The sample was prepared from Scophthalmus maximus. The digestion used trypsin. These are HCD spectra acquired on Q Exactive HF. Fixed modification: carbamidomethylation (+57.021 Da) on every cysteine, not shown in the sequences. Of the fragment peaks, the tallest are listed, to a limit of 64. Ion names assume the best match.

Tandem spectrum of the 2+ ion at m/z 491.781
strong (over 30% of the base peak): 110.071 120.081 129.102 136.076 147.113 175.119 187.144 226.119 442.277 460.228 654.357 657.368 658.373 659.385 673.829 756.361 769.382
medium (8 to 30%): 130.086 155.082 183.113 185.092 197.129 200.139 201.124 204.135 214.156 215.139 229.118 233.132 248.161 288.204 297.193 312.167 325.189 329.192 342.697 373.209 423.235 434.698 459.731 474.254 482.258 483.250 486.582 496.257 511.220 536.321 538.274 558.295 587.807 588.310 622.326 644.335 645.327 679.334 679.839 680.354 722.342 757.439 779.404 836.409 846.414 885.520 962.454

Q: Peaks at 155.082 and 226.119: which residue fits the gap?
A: Measured gap 71.037 versus residue mass 71.037: a match to alanine (A).

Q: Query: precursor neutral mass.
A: The calculation (m/z − 1.00728) × 2 returns 981.547 Da.

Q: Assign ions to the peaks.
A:
- 147.11: y(1)+
- 658.37: y(6)+
- 757.44: y(7)+
- 885.52: y(9)+
- 155.08: b(2)+
- 226.12: b(3)+
- 325.19: b(4)+
- 129.10: y(1)-H2O+
- 130.09: y(1)-NH3+
- 297.19: a(4)+

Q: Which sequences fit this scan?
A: PGAVPVVSEK
Assignment confidence: 0.98
Other possibilities: none close

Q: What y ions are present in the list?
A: y1, y6, y7 and y9.

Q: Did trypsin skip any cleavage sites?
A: No.